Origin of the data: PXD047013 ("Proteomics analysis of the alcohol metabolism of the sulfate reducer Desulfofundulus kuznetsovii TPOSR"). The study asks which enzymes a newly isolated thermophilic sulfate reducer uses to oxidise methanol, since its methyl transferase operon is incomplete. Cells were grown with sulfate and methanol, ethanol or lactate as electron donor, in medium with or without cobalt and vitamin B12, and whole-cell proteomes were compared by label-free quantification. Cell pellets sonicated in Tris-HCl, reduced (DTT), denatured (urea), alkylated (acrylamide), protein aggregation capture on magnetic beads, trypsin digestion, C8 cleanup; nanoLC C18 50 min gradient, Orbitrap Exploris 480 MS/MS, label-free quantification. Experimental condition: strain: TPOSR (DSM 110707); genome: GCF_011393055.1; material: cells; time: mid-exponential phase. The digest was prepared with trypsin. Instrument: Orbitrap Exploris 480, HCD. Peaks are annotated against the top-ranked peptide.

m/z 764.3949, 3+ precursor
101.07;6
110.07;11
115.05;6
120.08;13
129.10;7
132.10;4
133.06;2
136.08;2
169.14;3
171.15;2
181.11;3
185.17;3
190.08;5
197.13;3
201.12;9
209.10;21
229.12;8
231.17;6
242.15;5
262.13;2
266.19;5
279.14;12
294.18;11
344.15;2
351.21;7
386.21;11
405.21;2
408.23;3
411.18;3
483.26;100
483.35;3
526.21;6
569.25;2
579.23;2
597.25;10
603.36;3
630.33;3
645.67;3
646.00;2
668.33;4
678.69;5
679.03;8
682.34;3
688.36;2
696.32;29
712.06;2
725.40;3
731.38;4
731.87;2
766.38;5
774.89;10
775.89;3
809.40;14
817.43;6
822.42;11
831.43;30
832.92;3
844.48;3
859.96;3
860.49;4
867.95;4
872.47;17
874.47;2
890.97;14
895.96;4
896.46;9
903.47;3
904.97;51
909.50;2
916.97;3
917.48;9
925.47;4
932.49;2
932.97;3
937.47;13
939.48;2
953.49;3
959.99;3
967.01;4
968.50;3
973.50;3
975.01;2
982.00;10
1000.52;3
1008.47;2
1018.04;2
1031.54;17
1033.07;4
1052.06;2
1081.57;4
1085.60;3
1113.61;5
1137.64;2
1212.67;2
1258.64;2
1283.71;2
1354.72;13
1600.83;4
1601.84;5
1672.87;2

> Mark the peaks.
y6+	483.26
b17++	904.97
b16++	831.43
b7+	696.32
b2+	209.10
b8+	809.40
y14+	1354.72
b9+	937.47
imm F	120.08
y5+	386.21
b16-H2O++	822.42
int. PPV	294.18
imm H	110.07
b6+	597.25
b15++	774.89
int. SL	201.12
b17-NH3++	896.46
imm Q	101.07
y2-H2O+	115.05
b5+	526.21
b15-NH3++	766.38
int. LQ	242.15
y3+	190.08
a7+	668.33
b17-H2O++	895.96
int. PV	197.13
b4+	411.18
b18++	953.49
int. PV-CO	169.14
y7+	630.33
int. PPVGG	408.23
a2+	181.11
b3-H2O+	262.13
y2+	133.06
y19-NH3++	932.49
b6-H2O+	579.23
b8++	405.21

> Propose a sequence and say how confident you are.
1. HAAMDAVLQPGDRVSLFPPVGGG [very high, 99%]

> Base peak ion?
The identity of the m/z 483.26 peak is y6+: the last 6 residues (PPVGGG), charge 1+.

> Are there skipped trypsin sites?
Cleavage did not occur after R13; the total is 1.